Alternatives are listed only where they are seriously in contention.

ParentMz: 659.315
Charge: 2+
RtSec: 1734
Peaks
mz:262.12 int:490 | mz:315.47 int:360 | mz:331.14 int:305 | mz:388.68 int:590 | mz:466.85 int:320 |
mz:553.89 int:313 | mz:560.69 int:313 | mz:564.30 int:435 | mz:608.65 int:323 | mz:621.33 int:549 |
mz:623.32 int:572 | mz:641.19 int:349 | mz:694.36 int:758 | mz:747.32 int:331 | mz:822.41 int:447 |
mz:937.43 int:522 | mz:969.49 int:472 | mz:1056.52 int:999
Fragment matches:
- 623.32: y5
- 694.36: y6 +A
- 969.49: y8 +FQ
- 1056.52: y9 +S
- 262.12: b2 +NF
- 331.14: b3-H2O
Plausible peptides:
1) NFSFQAGYIN[+0.9840]R - fairly high
Mods: deamidation on N10; Theoretical neutral mass: 1316.6150 Da; Intensity explained: 43%; Bonds covered: 4 of 10; Neutral mass: 1316.615 Da; Residues whose order the peaks leave open: N1-F2, F4-Q5, G7-R11

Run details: The digest was prepared with trypsin. Instrument | Orbitrap Exploris 480.